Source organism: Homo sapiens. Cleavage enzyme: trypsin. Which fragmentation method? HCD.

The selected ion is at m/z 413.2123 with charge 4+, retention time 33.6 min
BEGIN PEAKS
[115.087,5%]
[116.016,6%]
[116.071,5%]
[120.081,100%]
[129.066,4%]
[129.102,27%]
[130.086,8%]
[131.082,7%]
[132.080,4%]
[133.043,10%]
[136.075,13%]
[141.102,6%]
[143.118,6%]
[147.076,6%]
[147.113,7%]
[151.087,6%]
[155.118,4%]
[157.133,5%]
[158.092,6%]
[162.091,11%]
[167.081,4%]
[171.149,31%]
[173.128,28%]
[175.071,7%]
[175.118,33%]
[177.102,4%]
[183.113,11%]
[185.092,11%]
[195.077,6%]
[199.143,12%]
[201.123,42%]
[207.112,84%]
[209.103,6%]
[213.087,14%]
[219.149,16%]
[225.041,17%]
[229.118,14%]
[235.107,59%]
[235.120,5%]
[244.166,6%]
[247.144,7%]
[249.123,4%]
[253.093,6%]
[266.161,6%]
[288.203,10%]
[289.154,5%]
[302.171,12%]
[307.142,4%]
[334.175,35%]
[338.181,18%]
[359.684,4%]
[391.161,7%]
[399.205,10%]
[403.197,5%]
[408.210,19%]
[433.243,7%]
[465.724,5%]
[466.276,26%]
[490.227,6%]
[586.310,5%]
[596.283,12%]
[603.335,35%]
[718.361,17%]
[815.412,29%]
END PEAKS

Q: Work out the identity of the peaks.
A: 175.118: y1+ +R; 338.181: y2+ +Y; 466.276: y3+ +K; 603.335: y4+ +H; 302.171: y4++; 718.361: y5+ +D; 359.684: y5++; 815.412: y6+ +P; 408.210: y6++; 465.724: y7++ +D; 235.107: b2+ +SF; 334.175: b3+ +V; 433.243: b4+ +V; 158.092: y1-NH3+; 586.310: y4-NH3+; 399.205: y6-H2O++; 207.112: a2+; 147.076: int(SS-CO); 171.149: int(VV-CO); 173.128: int(SL-CO); 175.071: int(SS); 183.113: int(SL-H2O); 185.092: int(DP-CO); 199.143: int(VV); 201.123: int(SL); 213.087: int(DP); 219.149: int(FV-CO); 229.118: int(LD); 247.144: int(FV); 253.093: int(DH); 266.161: int(HK); 120.081: Imm-F; 136.075: Imm-Y

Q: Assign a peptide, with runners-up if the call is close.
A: SFVVSSLDPDHKYR
Confidence: confident
Next best: none

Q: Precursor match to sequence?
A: Expected m/z 413.2125; deviation -0.5 ppm.

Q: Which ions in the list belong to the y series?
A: y1, y2, y3, y4, y5, y6 and y7.

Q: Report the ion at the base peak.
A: The identity of the m/z 120.081 peak is Imm-F: the immonium ion of phenylalanine.